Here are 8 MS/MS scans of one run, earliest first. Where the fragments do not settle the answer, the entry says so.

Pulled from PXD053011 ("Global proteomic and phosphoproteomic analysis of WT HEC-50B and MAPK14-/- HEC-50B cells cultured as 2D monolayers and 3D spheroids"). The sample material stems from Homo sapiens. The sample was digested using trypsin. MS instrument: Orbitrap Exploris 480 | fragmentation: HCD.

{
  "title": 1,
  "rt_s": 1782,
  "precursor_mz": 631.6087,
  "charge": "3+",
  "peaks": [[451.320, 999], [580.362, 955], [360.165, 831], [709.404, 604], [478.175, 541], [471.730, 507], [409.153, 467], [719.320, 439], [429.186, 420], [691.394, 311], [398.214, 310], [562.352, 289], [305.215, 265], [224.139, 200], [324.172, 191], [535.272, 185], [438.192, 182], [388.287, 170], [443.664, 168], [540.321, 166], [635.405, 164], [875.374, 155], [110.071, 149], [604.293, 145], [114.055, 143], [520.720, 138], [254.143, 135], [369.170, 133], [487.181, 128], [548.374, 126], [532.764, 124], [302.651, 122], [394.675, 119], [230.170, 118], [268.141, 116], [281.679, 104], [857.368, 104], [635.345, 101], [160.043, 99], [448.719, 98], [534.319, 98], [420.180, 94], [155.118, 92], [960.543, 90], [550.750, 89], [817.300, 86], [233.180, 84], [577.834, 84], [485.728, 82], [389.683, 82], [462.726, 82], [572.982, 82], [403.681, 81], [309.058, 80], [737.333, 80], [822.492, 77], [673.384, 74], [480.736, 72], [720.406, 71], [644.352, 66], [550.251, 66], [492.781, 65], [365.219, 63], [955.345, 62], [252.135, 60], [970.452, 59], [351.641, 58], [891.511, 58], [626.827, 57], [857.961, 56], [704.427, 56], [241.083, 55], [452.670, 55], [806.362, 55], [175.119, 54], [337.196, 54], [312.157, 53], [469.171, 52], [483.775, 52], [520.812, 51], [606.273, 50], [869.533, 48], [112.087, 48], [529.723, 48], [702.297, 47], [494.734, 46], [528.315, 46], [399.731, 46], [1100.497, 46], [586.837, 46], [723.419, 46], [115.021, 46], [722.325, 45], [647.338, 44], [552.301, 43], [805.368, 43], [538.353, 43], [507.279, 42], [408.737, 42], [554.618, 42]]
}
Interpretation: [Acetyl]-AQRHS[Phospho]DSS[Phospho]LEEK[TMTpro] (high, 95%); else [Acetyl]-AQRHS[Phospho]DS[Phospho]SLEEK[TMTpro] (very low, 5%)
The doubt is over which residue is modified.
Mass error: +0.2 ppm; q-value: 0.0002; From protein: Rho guanine nucleotide exchange factor 16 (ARHGEF16, Q5VV41); Location: 2-13
Annotation under the best match:
m/z 110.071: Imm-H
m/z 112.087: Imm-R-NH3
m/z 114.055: b1
m/z 268.141: b4^2+
m/z 281.679: y2-H2O^2+
m/z 302.651: b5-H3PO4^2+
m/z 305.215: cleaved tag
m/z 351.641: b5^2+
m/z 360.165: b6-H3PO4^2+
m/z 398.214: b3
m/z 403.681: b7-H3PO4^2+
m/z 409.153: b6^2+
m/z 443.664: b7-H2O^2+
m/z 451.320: y1
m/z 452.670: b7^2+
m/z 487.181: b8-H3PO4^2+
m/z 507.279: a4
m/z 535.272: b4
m/z 562.352: y2-H2O
m/z 580.362: y2
m/z 604.293: b5-H3PO4
m/z 691.394: y3-H2O
m/z 709.404: y3
m/z 719.320: b6-H3PO4
m/z 806.362: b7-H3PO4
m/z 817.300: b6
m/z 822.492: y4
m/z 891.511: y5-H3PO4

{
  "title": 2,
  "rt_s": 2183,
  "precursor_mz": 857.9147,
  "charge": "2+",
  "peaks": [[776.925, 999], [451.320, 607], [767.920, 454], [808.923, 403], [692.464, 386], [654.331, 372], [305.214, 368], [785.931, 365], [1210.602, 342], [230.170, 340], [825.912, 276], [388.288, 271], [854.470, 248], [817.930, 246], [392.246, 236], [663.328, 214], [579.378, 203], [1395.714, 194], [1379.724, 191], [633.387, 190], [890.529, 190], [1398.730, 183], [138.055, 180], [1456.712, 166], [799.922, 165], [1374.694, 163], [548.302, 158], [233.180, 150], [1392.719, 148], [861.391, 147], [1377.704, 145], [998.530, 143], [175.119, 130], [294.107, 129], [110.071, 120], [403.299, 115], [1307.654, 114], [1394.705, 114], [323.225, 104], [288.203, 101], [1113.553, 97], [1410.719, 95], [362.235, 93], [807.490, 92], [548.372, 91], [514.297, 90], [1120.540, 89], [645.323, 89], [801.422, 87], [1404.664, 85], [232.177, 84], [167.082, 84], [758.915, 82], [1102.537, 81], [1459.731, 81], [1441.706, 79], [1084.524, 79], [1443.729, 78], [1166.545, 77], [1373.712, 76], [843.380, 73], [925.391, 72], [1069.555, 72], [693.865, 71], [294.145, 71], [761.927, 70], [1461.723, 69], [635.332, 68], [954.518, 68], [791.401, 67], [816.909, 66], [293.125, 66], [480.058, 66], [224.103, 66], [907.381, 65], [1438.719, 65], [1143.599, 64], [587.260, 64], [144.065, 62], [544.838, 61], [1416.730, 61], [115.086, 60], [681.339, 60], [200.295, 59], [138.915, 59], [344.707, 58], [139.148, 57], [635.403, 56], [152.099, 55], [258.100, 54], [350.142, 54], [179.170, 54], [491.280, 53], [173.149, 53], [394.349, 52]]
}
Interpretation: [TMTpro]-SSS[Phospho]DM[Oxidation]DLQK[TMTpro] (moderate, 70%); else [TMTpro]-SS[Phospho]SDM[Oxidation]DLQK[TMTpro] (very low, 25%)
The doubt is over which residue is modified.
From protein: SH3 domain-containing protein 19 (SH3D19, Q5HYK7); Location: 367-375
Annotation under the best match:
m/z 305.214: cleaved tag
m/z 392.246: b1
m/z 451.320: y1
m/z 548.302: b3-H3PO4
m/z 579.378: y2
m/z 663.328: b4-H3PO4
m/z 692.464: y3
m/z 807.490: y4
m/z 808.923: precursor-H3PO4^2+
m/z 825.912: precursor-CH4SO^2+
m/z 890.529: y5-CH4SO
m/z 925.391: b6-H3PO4
m/z 954.518: y5
m/z 1069.555: y6

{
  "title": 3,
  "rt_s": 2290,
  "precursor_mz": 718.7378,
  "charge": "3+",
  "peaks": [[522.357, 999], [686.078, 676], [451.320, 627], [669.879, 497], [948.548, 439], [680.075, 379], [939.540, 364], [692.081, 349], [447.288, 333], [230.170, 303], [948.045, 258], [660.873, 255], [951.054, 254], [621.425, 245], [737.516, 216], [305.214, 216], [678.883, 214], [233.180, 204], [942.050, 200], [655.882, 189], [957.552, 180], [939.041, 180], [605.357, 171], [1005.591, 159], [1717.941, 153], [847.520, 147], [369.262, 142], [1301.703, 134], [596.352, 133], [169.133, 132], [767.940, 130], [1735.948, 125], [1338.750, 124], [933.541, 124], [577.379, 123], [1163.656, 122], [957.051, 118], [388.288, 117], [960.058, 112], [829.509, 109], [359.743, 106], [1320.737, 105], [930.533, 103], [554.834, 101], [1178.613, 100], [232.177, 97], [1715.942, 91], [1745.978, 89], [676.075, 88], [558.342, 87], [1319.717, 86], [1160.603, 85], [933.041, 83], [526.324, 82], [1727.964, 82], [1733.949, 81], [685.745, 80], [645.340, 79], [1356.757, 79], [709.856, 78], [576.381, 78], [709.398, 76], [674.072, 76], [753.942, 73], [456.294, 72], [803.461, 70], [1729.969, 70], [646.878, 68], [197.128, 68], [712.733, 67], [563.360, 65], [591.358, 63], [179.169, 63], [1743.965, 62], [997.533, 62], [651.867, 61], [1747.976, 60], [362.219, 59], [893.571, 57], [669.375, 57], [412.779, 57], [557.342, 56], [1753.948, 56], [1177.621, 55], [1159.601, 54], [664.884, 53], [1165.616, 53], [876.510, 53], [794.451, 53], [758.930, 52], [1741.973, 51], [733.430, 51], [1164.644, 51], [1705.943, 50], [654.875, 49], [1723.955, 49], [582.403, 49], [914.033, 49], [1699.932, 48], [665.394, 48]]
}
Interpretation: [TMTpro]-K[TMTpro]SS[Phospho]GTGTEPVAK[TMTpro] (high, 90%); else [TMTpro]-K[TMTpro]SSGT[Phospho]GTEPVAK[TMTpro] (very low, 5%)
The doubt is over which residue is modified.
Mass error: +0.0 ppm; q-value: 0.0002; From protein: Aftiphilin (AFTPH, Q6ULP2); Location: 516-527
Annotation under the best match:
m/z 305.214: cleaved tag
m/z 359.743: y4^2+
m/z 369.262: b1^2+
m/z 412.779: b2^2+
m/z 447.288: b3-H3PO4^2+
m/z 451.320: y1
m/z 522.357: y2
m/z 526.324: b5-H3PO4^2+
m/z 554.834: b6-H3PO4^2+
m/z 605.357: b7-H3PO4^2+
m/z 621.425: y3
m/z 645.340: b7-H2O^2+
m/z 669.879: b8-H3PO4^2+
m/z 686.078: precursor-H3PO4^3+
m/z 709.856: b8-H2O^2+
m/z 712.733: precursor-H2O^3+
m/z 737.516: b1
m/z 767.940: b10-H3PO4^2+
m/z 803.461: b11-H3PO4^2+
m/z 829.509: y5-H2O
m/z 847.520: y5
m/z 893.571: b3-H3PO4
m/z 1005.591: y7
m/z 1163.656: y9
m/z 1319.717: y11-H3PO4
m/z 1338.750: b8-H3PO4

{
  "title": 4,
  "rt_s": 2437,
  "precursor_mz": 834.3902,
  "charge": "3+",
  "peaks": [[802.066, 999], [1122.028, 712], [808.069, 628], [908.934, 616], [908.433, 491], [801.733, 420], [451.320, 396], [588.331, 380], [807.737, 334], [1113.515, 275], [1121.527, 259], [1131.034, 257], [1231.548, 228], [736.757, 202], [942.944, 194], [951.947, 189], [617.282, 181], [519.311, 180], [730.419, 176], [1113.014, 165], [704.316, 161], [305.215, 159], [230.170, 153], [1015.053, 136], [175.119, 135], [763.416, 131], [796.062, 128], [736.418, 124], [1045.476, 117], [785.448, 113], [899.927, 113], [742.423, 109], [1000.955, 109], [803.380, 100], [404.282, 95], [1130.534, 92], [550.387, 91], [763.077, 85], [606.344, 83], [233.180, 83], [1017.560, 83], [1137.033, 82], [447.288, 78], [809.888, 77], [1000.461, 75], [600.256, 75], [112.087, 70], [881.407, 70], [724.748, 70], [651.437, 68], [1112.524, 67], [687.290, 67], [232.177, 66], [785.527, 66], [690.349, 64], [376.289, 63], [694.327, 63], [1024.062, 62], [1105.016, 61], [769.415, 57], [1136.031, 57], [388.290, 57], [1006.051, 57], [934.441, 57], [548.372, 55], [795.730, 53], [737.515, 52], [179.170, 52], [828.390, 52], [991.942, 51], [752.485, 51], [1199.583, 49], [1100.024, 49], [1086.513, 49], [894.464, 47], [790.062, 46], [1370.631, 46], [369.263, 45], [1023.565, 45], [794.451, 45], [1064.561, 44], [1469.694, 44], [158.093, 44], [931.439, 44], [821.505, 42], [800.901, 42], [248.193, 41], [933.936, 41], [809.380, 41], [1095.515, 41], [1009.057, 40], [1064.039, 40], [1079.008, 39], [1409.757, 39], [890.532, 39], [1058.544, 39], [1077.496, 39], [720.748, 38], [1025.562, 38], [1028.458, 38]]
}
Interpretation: [TMTpro]-VDS[Phospho]PTMVRGENQVSPC[Carbamidomethyl]QGR (very high, 98%)
Mass error: -1.5 ppm; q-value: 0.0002; From protein: Urea transporter 1 (SLC14A1, Q13336); Location: 10-28
Annotation:
m/z 112.087: Imm-R-NH3
m/z 158.093: y1-NH3
m/z 175.119: y1
m/z 305.215: cleaved tag
m/z 376.289: a1
m/z 404.282: b1
m/z 519.311: b2
m/z 588.331: b3-H3PO4
m/z 600.256: y5-NH3
m/z 617.282: y5
m/z 687.290: y6-NH3
m/z 694.327: y12^2+
m/z 704.316: y6
m/z 800.901: b12-H3PO4^2+
m/z 801.733: precursor-H3PO4^3+
m/z 802.066: precursor-H3PO4^3+ isotope
m/z 803.380: y7
m/z 809.380: y14^2+
m/z 809.888: y14^2+ isotope
m/z 828.390: precursor-H2O^3+
m/z 899.927: y16-NH3^2+
m/z 908.433: y16^2+
m/z 908.934: y16^2+ isotope
m/z 931.439: y8
m/z 933.936: b14-H2O^2+
m/z 934.441: b14-NH3^2+
m/z 942.944: b14^2+
m/z 1000.461: y18-H3PO4^2+
m/z 1000.955: y18-H3PO4^2+ isotope
m/z 1028.458: y9-NH3
m/z 1045.476: y9
m/z 1231.548: y11
m/z 1370.631: y12-NH3
m/z 1469.694: y13-NH3

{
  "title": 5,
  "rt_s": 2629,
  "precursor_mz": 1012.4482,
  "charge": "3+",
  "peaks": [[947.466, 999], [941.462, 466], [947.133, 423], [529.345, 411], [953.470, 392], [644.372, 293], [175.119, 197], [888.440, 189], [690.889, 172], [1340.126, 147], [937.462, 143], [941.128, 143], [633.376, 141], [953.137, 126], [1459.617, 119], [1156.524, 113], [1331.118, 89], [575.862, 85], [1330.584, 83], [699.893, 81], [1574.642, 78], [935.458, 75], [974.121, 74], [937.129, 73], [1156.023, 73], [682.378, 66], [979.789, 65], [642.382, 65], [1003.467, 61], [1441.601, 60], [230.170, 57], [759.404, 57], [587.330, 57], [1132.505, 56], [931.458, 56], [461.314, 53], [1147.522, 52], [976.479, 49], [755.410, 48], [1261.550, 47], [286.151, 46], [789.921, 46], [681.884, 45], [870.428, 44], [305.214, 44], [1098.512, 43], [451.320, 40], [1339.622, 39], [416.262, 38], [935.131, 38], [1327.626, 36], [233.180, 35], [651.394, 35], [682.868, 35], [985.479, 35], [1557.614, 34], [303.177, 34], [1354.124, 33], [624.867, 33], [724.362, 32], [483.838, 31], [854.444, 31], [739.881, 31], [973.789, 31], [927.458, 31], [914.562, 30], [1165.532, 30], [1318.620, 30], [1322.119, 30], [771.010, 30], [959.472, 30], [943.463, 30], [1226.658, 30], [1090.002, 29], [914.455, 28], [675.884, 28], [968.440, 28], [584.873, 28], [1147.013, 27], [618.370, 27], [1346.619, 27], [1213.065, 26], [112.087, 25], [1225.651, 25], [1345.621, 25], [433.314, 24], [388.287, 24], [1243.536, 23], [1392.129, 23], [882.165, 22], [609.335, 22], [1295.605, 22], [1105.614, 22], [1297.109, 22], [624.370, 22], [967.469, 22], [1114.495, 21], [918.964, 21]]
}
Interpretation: [TMTpro]-RK[TMTpro]TSS[Phospho]DDES[Phospho]EEDEDDLLQR (low, 60%); else [TMTpro]-RK[TMTpro]TS[Phospho]SDDES[Phospho]EEDEDDLLQR (very low, 25%); else [TMTpro]-RK[TMTpro]T[Phospho]SSDDES[Phospho]EEDEDDLLQR (very low, 15%)
The doubt is over which residue is modified.
From protein: U3 small nucleolar RNA-associated protein 18 homolog (UTP18, Q9Y5J1); Location: 202-220
Annotation under the best match:
m/z 112.087: Imm-R-NH3
m/z 175.119: y1
m/z 286.151: y2-NH3
m/z 303.177: y2
m/z 305.214: cleaved tag
m/z 416.262: y3
m/z 433.314: a1
m/z 461.314: b1
m/z 529.345: y4
m/z 575.862: b5-H3PO4^2+
m/z 633.376: b6-H3PO4^2+
m/z 644.372: y5
m/z 690.889: b7-H3PO4^2+
m/z 739.881: b7^2+
m/z 755.410: b8-H3PO4^2+
m/z 759.404: y6
m/z 870.428: y7-H2O
m/z 888.440: y7
m/z 979.789: precursor-H3PO4^3+
m/z 1003.467: y8
m/z 1090.002: b13-H3PO4^2+
m/z 1114.495: y9-H2O
m/z 1132.505: y9
m/z 1243.536: y10-H2O
m/z 1261.550: y10
m/z 1330.584: y11-H3PO4
m/z 1459.617: y12-H3PO4
m/z 1557.614: y12
m/z 1574.642: y13-H3PO4

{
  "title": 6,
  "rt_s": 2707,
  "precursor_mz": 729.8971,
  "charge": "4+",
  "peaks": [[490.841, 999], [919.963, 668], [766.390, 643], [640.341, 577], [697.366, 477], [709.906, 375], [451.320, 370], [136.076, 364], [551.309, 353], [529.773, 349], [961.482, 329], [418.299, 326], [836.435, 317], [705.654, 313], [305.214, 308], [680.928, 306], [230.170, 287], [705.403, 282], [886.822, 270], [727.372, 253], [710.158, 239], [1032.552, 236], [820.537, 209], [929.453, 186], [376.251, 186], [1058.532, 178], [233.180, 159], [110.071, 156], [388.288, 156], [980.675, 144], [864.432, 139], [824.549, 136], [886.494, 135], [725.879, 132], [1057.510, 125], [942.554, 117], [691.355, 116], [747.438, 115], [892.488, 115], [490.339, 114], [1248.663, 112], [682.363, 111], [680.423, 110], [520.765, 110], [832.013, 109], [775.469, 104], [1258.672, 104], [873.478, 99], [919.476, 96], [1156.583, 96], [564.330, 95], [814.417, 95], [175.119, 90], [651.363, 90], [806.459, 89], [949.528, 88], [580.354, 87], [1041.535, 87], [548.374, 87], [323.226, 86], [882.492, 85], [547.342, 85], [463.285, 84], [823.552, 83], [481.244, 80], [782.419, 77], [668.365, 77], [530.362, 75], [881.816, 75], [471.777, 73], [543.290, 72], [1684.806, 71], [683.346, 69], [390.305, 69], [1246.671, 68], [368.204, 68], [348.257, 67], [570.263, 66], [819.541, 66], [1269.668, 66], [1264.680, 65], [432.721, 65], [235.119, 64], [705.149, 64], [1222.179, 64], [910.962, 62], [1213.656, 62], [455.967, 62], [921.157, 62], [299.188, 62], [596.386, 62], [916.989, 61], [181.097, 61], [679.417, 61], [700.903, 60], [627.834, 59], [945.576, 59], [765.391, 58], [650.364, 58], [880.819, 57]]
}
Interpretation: [TMTpro]-ASTSDYQVISDRQT[Phospho]PK[TMTpro]K[TMTpro] (high, 95%)
Mass error: +0.6 ppm; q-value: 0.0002; From protein: Nucleoporin NUP35 (NUP35, Q8NFH5); Location: 295-311
Annotation:
m/z 136.076: Imm-Y
m/z 305.214: cleaved tag
m/z 348.257: a1
m/z 376.251: b1
m/z 451.320: y1
m/z 463.285: b2
m/z 490.841: y3^2+
m/z 564.330: b3
m/z 596.386: y5-H3PO4^2+
m/z 651.363: b4
m/z 705.403: precursor-H3PO4^4+
m/z 705.654: precursor-H3PO4^4+ isotope
m/z 766.390: b5
m/z 775.469: y8-H3PO4^2+
m/z 814.417: b12^2+
m/z 832.013: y9-H3PO4^2+
m/z 919.963: b14-H3PO4^2+
m/z 929.453: b6
m/z 945.576: y11-H3PO4^2+
m/z 980.675: y3
m/z 1057.510: b7
m/z 1156.583: b8
m/z 1222.179: y16-H3PO4^2+
m/z 1269.668: b9

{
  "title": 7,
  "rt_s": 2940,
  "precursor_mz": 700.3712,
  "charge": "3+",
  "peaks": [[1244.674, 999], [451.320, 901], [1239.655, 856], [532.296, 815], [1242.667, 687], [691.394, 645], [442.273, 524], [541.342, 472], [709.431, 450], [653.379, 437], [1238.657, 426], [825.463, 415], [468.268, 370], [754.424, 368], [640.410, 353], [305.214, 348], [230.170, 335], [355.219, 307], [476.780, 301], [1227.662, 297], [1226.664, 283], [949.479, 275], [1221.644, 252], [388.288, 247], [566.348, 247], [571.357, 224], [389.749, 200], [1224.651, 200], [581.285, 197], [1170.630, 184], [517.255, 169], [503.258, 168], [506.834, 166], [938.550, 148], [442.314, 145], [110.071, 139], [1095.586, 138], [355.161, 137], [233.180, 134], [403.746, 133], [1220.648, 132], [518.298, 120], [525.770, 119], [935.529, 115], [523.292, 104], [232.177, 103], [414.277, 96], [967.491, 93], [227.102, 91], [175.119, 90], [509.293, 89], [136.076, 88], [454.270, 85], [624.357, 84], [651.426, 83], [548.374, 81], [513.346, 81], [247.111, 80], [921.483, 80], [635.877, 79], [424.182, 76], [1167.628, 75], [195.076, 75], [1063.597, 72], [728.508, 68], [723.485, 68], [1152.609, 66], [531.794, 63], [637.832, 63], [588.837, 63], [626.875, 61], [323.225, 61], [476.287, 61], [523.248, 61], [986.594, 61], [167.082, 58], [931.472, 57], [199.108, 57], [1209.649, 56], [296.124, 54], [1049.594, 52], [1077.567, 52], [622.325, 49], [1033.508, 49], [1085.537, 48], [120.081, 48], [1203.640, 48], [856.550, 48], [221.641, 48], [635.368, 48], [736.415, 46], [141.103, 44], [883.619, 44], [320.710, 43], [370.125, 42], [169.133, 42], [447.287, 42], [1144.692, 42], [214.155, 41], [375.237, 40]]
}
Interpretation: [TMTpro]-HVVS[Phospho]PEQIATSDK[TMTpro] (very high, 99%)
Mass error: -1.9 ppm; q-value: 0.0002; From protein: Zinc finger protein 644 (ZNF644, Q9H582); Location: 997-1009
Annotation:
m/z 110.071: Imm-H
m/z 199.108: internal PE-CO
m/z 221.641: b1^2+
m/z 227.102: internal PE
m/z 305.214: cleaved tag
m/z 320.710: b3^2+
m/z 355.161: internal PEQ
m/z 355.219: b4-H3PO4^2+
m/z 403.746: b5-H3PO4^2+
m/z 414.277: a1
m/z 442.273: b1
m/z 451.320: y1
m/z 468.268: b6-H3PO4^2+
m/z 513.346: a2
m/z 517.255: b6^2+
m/z 532.296: b7-H3PO4^2+
m/z 541.342: b2
m/z 566.348: y2
m/z 581.285: b7^2+
m/z 588.837: b8-H3PO4^2+
m/z 624.357: b9-H3PO4^2+
m/z 635.368: y3-H2O
m/z 637.832: b8^2+
m/z 640.410: b3
m/z 653.379: y3
m/z 709.431: b4-H3PO4
m/z 736.415: y4-H2O
m/z 754.424: y4
m/z 825.463: y5
m/z 935.529: b6-H3PO4
m/z 938.550: y6
m/z 1033.508: b6

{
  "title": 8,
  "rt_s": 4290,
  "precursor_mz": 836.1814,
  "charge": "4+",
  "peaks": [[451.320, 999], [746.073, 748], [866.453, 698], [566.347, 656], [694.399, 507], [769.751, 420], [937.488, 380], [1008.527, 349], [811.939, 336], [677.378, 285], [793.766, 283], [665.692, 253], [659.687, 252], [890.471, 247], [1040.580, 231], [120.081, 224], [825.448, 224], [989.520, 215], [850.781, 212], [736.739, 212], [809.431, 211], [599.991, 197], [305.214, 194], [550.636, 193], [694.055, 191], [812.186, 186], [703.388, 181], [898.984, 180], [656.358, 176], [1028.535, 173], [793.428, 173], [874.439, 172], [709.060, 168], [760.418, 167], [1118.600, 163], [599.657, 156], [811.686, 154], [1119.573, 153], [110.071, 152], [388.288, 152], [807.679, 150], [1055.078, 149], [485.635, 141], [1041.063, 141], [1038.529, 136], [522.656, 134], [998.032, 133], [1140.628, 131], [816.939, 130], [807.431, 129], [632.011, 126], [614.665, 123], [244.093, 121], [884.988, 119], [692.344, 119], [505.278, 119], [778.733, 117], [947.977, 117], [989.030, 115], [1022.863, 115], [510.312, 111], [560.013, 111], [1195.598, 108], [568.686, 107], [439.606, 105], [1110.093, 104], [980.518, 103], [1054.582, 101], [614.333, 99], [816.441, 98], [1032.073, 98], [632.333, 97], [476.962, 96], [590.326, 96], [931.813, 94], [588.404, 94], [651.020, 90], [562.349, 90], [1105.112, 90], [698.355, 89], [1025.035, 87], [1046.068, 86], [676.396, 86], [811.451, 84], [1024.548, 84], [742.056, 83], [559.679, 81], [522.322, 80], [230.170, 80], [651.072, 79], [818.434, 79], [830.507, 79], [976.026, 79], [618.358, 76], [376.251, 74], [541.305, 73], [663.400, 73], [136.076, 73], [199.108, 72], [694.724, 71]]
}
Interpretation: [TMTpro]-ASSLLSRFS[Phospho]REEFPTLQAAGDQDK[TMTpro] (moderate, 75%); else [TMTpro]-ASSLLS[Phospho]RFSREEFPTLQAAGDQDK[TMTpro] (very low, 15%); else [TMTpro]-AS[Phospho]SLLSRFSREEFPTLQAAGDQDK[TMTpro] (very low, 5%)
The doubt is over which residue is modified.
From protein: Protein PRRC2A (PRRC2A, P48634); Location: 158-181
Annotation under the best match:
m/z 120.081: Imm-F
m/z 244.093: internal AGD
m/z 305.214: cleaved tag
m/z 376.251: b1
m/z 451.320: y1
m/z 510.312: b7^2+
m/z 522.322: a3
m/z 566.347: y2
m/z 618.358: b9-H3PO4^2+
m/z 663.400: b4
m/z 676.396: y3-H2O
m/z 677.378: y3-NH3
m/z 694.399: y3
m/z 698.355: b15^3+
m/z 778.733: b17^3+
m/z 809.431: y4
m/z 811.686: precursor-H3PO4^4+
m/z 811.939: precursor-H3PO4^4+ isotope
m/z 812.186: precursor-H3PO4^4+ 2nd isotope
m/z 825.448: b12-H3PO4^2+
m/z 866.453: y5
m/z 874.439: b12^2+
m/z 898.984: b13-H3PO4^2+
m/z 937.488: y6
m/z 947.977: b13^2+
m/z 998.032: b15-H3PO4^2+
m/z 1008.527: y7
m/z 1054.582: b16-H3PO4^2+
m/z 1055.078: b16-H3PO4^2+ isotope
m/z 1118.600: b17-H3PO4^2+